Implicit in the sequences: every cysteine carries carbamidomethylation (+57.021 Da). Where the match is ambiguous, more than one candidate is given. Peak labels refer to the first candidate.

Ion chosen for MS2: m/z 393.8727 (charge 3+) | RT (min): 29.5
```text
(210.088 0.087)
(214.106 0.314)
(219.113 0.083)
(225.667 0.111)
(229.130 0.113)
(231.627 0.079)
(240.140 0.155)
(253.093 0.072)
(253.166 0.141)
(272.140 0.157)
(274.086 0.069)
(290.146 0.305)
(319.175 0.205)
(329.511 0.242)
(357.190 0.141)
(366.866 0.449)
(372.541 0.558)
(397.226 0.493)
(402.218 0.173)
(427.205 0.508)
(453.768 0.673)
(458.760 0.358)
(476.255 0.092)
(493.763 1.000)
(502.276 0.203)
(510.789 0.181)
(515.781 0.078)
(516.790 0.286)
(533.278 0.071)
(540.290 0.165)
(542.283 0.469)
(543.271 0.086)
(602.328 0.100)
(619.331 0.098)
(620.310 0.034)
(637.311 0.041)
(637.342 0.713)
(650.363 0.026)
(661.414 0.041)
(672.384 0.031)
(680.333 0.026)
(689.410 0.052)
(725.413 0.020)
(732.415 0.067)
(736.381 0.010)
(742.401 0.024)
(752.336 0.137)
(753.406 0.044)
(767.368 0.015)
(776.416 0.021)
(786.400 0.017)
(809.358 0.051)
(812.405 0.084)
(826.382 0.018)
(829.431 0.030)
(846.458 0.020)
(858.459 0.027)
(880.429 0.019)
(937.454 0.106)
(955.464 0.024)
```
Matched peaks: 290.146 (y2); 427.205 (y3); 214.106 (y3(2+)); 540.290 (y4); 637.342 (y5); 319.175 (y5(2+)); 397.226 (y6(2+)); 453.768 (y7(2+)); 510.789 (y8(2+)); 274.086 (b2); 543.271 (b4); 272.140 (b4(2+)); 753.406 (b6); 619.331 (y5-H2O); 620.310 (y5-NH3); 776.416 (y6-NH3); 502.276 (y8-NH3(2+)); 736.381 (b6-NH3); 725.413 (a6); 253.093 (int(HD))
Top candidate: (fo)-MNIRPLHDR (85%)
Modifications: formylation on the N-terminus | Explained intensity: 44% | Bond coverage: 7 of 8 | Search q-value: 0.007 | Stretches of unproven order: D8-R9

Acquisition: Protein digestion was performed with trypsin. Run on Orbitrap Exploris 480, fragmented with HCD.